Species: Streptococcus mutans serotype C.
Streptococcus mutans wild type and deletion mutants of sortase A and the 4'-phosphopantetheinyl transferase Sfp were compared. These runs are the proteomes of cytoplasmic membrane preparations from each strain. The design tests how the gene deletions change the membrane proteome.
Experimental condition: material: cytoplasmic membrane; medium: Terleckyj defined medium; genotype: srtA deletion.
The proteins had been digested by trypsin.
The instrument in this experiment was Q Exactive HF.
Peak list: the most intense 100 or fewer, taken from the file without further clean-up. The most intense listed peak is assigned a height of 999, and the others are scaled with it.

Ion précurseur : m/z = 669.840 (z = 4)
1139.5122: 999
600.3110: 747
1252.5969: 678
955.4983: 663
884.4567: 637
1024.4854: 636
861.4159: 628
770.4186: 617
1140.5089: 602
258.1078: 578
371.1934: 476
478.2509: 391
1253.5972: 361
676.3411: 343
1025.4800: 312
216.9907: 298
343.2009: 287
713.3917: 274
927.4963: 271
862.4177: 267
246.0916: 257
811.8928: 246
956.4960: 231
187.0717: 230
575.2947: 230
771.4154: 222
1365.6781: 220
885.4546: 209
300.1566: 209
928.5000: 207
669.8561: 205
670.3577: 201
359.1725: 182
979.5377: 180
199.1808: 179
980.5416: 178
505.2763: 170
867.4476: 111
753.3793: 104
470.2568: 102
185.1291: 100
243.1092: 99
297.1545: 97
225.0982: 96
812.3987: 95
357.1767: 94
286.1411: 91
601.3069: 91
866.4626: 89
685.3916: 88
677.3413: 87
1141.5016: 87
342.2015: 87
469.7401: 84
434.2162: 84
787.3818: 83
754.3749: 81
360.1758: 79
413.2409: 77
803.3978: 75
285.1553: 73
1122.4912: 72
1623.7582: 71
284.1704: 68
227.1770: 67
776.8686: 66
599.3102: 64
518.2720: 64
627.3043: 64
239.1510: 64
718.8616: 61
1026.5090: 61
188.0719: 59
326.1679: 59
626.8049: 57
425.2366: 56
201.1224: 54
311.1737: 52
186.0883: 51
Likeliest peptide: VRETNLGNAVADALLDYGQTGFSHK, very high, 99%
Modifications: none | Explained intensity: 79% | Cleavages seen: 16 of 24 | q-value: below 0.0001 | From protein: 5'-nucleotidase C-terminal domain-containing protein (IGS65_002255, A0AAX1K3E7) | Position in protein: 424-448 | Order not fixed by the main ion series: V1-N5, A11-D12, G18-Q19, F22-S23, H24-K25
Marked peaks: 185.1291 internal-AL, 186.0883 internal-NA, 187.0717 internal-AD, 199.1808 internal-LL-CO, 225.0982 internal-SH, 227.1770 internal-LL, 239.1510 b2-NH3, 243.1092 internal-GNA, 258.1078 internal-ADA, 284.1704 y2, 285.1553 internal-NLG, 286.1411 internal-VAD, 300.1566 internal-DAL, 342.2015 internal-LLD, 357.1767 internal-AVAD, 371.1934 internal-ADAL, 413.2409 internal-DALL, 434.2162 b8-NH3²⁺, 469.7401 b9-NH3²⁺, 478.2509 b9²⁺, 518.2720 y4, 575.2947 y5, 600.3110 b5, 626.8049 y11²⁺, 627.3043 y11²⁺ iso1, 676.3411 y6, 677.3413 y6 iso1, 713.3917 b6, 718.8616 y13²⁺, 770.4186 b7, 771.4154 b7 iso1, 787.3818 y7-NH3, 811.8928 y15²⁺, 812.3987 y15²⁺ iso1, 861.4159 y8, 862.4177 y8 iso1, 884.4567 b8, 885.4546 b8 iso1, 927.4963 a9, 928.5000 a9 iso1, 955.4983 b9, 956.4960 b9 iso1, 1024.4854 y9, 1025.4800 y9 iso1, 1122.4912 y10-NH3, 1139.5122 y10, 1140.5089 y10 iso1, 1252.5969 y11, 1253.5972 y11 iso1, 1365.6781 y12